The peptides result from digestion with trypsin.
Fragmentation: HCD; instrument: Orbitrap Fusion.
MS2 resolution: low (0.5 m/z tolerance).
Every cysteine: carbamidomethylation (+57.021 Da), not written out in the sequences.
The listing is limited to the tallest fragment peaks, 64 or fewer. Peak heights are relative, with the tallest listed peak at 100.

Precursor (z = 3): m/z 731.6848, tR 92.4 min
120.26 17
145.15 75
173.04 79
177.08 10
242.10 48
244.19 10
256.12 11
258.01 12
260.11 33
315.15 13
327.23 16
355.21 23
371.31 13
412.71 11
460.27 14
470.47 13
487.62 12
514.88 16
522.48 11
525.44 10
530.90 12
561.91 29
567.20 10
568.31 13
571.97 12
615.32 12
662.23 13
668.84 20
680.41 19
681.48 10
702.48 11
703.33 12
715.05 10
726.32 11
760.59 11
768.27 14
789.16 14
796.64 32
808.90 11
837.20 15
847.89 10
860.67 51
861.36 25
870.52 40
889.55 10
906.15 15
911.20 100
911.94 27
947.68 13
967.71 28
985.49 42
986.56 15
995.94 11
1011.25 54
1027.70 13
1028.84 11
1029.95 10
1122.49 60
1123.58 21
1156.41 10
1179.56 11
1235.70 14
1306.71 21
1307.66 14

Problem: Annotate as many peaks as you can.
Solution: 870.52 (y6) | 985.49 (y7) | 1122.49 (y8) | 561.91 (y8²⁺) | 1235.70 (y9) | 412.71 (y9³⁺) | 1306.71 (y10) | 703.33 (y11²⁺) | 796.64 (y12²⁺) | 860.67 (y14²⁺) | 911.20 (y15²⁺) | 967.71 (y16²⁺) | 1011.25 (y17²⁺) | 173.04 (b2) | 260.11 (b3) | 242.10 (b3-H2O) | 355.21 (b4-H2O) | 145.15 (a2) | 120.26 (immonium F) | 986.56 (y7+i) | 1123.58 (y8+i) | 1307.66 (y10+i)

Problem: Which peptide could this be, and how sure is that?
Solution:
1) TASITGAWVALHDCFAWMR (99%)

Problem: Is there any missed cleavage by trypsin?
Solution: Missed sites: 0.

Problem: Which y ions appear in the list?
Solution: y6, y7, y8, y9, y10, y11, y12, y14, y15, y16 and y17.